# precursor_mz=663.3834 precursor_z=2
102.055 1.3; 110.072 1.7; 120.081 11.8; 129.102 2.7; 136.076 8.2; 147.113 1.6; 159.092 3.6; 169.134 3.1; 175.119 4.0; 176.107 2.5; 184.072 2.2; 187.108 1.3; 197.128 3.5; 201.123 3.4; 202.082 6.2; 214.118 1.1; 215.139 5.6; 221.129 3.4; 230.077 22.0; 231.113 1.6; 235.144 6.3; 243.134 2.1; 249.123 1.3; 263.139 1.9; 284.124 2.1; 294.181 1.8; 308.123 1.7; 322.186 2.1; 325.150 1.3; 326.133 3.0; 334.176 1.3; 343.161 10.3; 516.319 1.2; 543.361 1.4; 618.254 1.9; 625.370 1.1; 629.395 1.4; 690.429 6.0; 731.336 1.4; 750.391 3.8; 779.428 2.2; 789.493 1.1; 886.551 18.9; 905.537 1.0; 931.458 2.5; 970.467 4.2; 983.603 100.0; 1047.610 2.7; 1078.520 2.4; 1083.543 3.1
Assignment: NDIPPVFAIIAR (50%) / NDLPPVFAIIAR (50%)
Measured neutral mass: 1324.752 Da
Fragment annotation for the first candidate: y9 = 983.603; b2 = 230.077; y8 = 886.551; Imm-F = 120.081; b3 = 343.161; a2 = 202.082; y6 = 690.429; y1 = 175.119; int. PV = 197.128; int. PV-CO = 169.134; b3-NH3 = 326.133; int. PPV = 294.181; y5 = 543.361; b3-H2O = 325.150; int. PPVFAI = 625.370; y7 = 789.493

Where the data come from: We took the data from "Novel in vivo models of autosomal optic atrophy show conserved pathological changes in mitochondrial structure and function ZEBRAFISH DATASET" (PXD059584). The biological source of the sample is Danio rerio. Sample conditions: material: larval heads. Digestion: trypsin. Which instrument? Q Exactive. Fragment m/z values are singly charged equivalents where a charge could be assigned, and as recorded otherwise.